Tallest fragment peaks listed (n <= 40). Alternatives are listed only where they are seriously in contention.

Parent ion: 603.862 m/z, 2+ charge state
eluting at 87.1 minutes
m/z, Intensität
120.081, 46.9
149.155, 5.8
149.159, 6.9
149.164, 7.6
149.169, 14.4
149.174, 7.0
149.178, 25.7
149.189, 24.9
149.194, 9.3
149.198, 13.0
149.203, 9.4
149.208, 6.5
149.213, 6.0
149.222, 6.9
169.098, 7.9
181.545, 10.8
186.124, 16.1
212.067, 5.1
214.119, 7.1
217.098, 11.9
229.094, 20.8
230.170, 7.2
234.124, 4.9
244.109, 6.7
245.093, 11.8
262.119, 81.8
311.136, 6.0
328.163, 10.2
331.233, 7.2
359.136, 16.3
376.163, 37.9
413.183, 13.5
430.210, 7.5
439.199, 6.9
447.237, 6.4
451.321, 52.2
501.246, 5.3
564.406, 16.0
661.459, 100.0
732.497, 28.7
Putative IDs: {"FNNVAPLK[+304.2071]": "99%"}
Formula: C50[13C]7H92N12[15N]2O14
Backbone bonds with an ion: 6 of 7
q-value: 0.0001
Taxon: Mus musculus
Observed mass: 1205.709 Da
Stretches of unproven order: F1-N2
What each peak is: immonium F 120.081 | internal-AP 169.098 | internal-NV-CO 186.124 | internal-NV 214.119 | internal-NN 229.094 | a2 234.124 | b2-H2O 244.109 | b2-NH3 245.093 | b2 262.119 | internal-NNV 328.163 | b3-NH3 359.136 | b3 376.163 | y1 451.321 | y2 564.406 | y3 661.459 | y4 732.497

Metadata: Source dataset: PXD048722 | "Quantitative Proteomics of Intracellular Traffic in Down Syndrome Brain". Sample species: Mus musculus. Sample details: strain: Ts65Dn x B6C3F1 offspring; material: cerebral cortex synaptic fraction; extract: Triton-insoluble synaptic fraction. Proteins were subjected to digestion with trypsin. These spectra were measured on Orbitrap Fusion.